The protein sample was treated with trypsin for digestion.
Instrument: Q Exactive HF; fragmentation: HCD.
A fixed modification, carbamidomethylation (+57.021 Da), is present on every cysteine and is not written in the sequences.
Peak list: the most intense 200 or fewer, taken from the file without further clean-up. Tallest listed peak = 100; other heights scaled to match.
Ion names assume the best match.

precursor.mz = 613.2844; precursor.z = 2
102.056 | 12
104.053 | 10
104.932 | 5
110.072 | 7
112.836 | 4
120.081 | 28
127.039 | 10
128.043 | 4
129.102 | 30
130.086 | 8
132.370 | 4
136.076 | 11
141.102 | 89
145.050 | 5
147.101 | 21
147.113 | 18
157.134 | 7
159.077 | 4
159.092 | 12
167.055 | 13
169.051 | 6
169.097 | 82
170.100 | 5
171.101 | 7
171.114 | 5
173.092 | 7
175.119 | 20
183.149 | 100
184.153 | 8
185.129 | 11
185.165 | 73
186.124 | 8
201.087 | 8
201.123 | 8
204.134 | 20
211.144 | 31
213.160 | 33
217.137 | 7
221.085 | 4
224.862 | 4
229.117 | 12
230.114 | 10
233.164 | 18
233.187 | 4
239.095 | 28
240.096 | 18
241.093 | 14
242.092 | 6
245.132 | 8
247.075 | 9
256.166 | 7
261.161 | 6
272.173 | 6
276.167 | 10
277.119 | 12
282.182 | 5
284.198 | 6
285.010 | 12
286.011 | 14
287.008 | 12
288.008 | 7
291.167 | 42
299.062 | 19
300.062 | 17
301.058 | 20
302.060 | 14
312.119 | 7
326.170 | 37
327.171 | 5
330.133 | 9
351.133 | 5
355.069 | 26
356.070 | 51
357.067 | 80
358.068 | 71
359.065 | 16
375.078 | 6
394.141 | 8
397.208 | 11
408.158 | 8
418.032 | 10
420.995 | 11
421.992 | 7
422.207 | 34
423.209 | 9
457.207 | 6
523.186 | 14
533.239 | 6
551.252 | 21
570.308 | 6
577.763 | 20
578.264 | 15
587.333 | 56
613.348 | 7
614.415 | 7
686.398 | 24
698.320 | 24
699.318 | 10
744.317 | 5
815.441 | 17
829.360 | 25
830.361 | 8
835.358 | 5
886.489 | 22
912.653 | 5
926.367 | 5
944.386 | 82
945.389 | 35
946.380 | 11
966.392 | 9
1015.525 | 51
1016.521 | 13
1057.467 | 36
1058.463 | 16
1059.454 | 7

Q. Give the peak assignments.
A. [(147.11, "y1 +K"), (204.13, "y2 +G"), (291.17, "y3 +S"), (422.21, "y4 +M"), (551.25, "y5 +E"), (698.32, "y6 +F"), (829.36, "y7 +M"), (944.39, "y8 +D"), (1057.47, "y9 +I"), (577.76, "y10^2 +P"), (169.10, "b2 +AP"), (282.18, "b3 +I"), (397.21, "b4 +D"), (129.10, "y1-H2O"), (130.09, "y1-NH3"), (186.12, "y2-H2O"), (533.24, "y5-H2O"), (926.37, "y8-H2O"), (141.10, "a2"), (326.17, "internal-PID"), (394.14, "internal-DMF"), (408.16, "internal-MFE"), (523.19, "internal-DMFE"), (102.06, "immonium E"), (104.05, "immonium M"), (120.08, "immonium F"), (170.10, "b2 isotope"), (327.17, "internal-PID isotope"), (423.21, "y4 isotope"), (578.26, "y10^2 isotope"), (699.32, "y6 isotope"), (830.36, "y7 isotope"), (945.39, "y8 isotope"), (1058.46, "y9 isotope")]

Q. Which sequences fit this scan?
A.
1. APIDMFEMSGK, very high, 99%